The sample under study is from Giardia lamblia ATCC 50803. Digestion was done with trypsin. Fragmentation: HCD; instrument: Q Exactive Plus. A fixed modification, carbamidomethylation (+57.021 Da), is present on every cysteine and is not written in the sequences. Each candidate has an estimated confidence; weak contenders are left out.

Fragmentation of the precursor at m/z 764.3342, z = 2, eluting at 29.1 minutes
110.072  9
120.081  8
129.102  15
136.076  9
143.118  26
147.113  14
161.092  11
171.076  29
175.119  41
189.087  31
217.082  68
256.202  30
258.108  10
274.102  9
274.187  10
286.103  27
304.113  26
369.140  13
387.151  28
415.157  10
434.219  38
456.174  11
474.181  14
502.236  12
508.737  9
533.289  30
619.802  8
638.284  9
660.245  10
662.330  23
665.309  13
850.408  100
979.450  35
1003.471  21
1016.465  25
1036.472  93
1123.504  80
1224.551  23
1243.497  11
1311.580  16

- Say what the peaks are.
  y1 +R	175.119
y2 +V	274.187
y3 +C	434.219
y4 +V	533.289
y5 +E	662.330
y7 +ST	850.408
y8 +E	979.450
y9 +G	1036.472
y10 +S	1123.504
y11 +T	1224.551
y12 +S	1311.580
b2 +TD	217.082
b3 +S	304.113
b3-H2O	286.103
b4-H2O	387.151
b5-H2O	474.181
b7-H2O	660.245
a2	189.087
SGE internal	274.102

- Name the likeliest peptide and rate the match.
  TDSTSGESTEVCVR (confidence 0.99)

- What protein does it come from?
  High cysteine membrane protein Group 6 (GL50803_0015250, A8BP35, Giardia intestinalis), residues 523 to 536.

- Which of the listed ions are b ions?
  b2 and b3.